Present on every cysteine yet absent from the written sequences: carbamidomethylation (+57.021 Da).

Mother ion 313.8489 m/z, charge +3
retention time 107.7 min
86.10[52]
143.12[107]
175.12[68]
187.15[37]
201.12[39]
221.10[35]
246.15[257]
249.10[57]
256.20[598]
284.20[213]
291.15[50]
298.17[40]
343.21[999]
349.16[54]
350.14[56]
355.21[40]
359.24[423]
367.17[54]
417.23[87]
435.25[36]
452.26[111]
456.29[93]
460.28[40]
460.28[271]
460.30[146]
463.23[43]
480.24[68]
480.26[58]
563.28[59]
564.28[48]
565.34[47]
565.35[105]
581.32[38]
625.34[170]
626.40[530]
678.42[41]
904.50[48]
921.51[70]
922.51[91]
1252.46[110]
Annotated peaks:
m/z 175.12: y1
m/z 246.15: y2
m/z 359.24: y3
m/z 460.28: y4
m/z 367.17: b3
m/z 480.26: b4
m/z 291.15: b5 2+
m/z 249.10: b2-NH3
m/z 349.16: b3-H2O
m/z 350.14: b3-NH3
m/z 463.23: b4-NH3
m/z 564.28: b5-NH3
m/z 452.26: a4
Proposed sequence: QHTITLAR
ID confidence: 0.99
Competing matches: nothing close
Modified residues: none | Molecular formula: C40H70N14O12 | Calculated mass: 938.5298 Da | Bonds covered: 5 of 7 | Observed mass: 938.525 Da | Stretches of unproven order: Q1-T3

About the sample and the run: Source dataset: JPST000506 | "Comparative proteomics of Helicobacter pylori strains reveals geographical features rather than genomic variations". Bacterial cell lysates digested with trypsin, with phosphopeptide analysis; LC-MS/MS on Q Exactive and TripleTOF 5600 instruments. Experimental condition: organism: Helicobacter pylori. Proteins were proteolysed with trypsin.